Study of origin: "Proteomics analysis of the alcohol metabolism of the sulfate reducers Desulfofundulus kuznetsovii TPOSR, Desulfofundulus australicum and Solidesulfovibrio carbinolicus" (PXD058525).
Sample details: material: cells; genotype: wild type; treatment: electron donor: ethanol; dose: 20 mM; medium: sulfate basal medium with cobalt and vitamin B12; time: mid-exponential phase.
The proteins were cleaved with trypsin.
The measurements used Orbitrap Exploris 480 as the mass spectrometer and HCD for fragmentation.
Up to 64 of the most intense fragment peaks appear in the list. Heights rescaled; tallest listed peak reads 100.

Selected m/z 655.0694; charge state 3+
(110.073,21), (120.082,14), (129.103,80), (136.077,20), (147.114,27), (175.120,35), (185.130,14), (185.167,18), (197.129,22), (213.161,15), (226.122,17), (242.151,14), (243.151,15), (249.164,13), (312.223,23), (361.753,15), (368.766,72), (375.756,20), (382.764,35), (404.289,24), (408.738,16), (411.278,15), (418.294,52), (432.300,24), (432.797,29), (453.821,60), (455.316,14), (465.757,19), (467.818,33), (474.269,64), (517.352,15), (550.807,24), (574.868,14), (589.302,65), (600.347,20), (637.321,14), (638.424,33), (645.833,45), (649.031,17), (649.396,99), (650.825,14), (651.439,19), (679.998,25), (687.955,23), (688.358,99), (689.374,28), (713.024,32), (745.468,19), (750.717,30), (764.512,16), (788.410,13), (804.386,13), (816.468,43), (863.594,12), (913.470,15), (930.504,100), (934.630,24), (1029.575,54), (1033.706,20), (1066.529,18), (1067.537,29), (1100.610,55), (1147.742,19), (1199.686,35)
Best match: RLGKPVIVAVNKVDGLER
Certainty: 99%
Close rivals: none in contention
Calculated mass: 1962.1738 Da; Precursor error: +6.4 ppm; Share of listed intensity explained: 57%; Bond coverage: 11 of 17; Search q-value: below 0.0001; Neutral mass: 1962.186 Da; Order not shown by the fragments: R1-K4, P5-V6, G15-E17
Peak labels: {"175.120": "y1", "185.167": "internal VI-CO", "197.129": "internal PV", "213.161": "internal VI", "382.764": "b7²⁺", "408.738": "y7²⁺", "432.300": "b8²⁺", "455.316": "b4", "465.757": "y8²⁺", "467.818": "b9²⁺", "474.269": "y4", "517.352": "b10²⁺", "550.807": "y10²⁺", "589.302": "y5", "600.347": "y11²⁺", "638.424": "b12²⁺", "649.396": "precursor-NH3³⁺", "651.439": "b6", "687.955": "b13²⁺", "688.358": "y6", "745.468": "b14²⁺", "764.512": "b7", "816.468": "y7", "863.594": "b8", "913.470": "y8-NH3", "930.504": "y8", "934.630": "b9", "1029.575": "y9", "1033.706": "b10", "1100.610": "y10", "1147.742": "b11", "1199.686": "y11"}